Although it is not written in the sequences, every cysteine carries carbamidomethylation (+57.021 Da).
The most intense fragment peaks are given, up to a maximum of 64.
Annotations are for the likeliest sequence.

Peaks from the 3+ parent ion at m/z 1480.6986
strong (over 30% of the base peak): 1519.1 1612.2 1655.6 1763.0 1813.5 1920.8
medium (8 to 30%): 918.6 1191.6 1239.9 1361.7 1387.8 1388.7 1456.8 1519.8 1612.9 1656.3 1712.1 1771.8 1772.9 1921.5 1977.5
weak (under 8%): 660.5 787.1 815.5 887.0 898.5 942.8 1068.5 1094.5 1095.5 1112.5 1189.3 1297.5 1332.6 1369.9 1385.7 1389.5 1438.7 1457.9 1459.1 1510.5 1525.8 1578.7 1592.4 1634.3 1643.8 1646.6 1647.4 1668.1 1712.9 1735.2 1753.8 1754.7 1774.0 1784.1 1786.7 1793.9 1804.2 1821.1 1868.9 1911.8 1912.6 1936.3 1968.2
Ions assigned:
y(5): 660.5
y(7): 918.6
y(10): 1191.6
y(12): 1387.8
y(15): 1771.8
y(20) 2+: 1189.3
y(21) 2+: 1239.9
y(22) 2+: 1297.5
y(23) 2+: 1361.7
y(26) 2+: 1519.1
y(27) 2+: 1612.2
y(28) 2+: 1655.6
y(29) 2+: 1712.1
y(30) 2+: 1763.0
y(31) 2+: 1813.5
y(33) 2+: 1920.8
y(34) 2+: 1977.5
b(8): 815.5
b(9)-H2O: 898.5
b(14)-H2O: 1456.8
y(12) isotope: 1388.7
b(14)-H2O isotope: 1457.9
y(15) isotope: 1772.9
Proposed peptide: TGQEALSQTTISWAPFQ[+0.9840]DTSEYIISCHPVGTDEEPLQFR
Assignment confidence: tentative, 50%

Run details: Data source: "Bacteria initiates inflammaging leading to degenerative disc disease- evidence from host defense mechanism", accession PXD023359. Sample source (organism): Homo sapiens. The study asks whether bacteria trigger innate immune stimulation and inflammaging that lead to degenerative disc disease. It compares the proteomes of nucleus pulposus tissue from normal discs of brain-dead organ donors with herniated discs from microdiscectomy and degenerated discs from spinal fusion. Sample details: clinical group: herniated disc. The proteins underwent trypsin digestion. Instrument: LTQ Orbitrap Velos (fragmentation by CID). Fragment masses are of low resolution, good to about 0.5 m/z.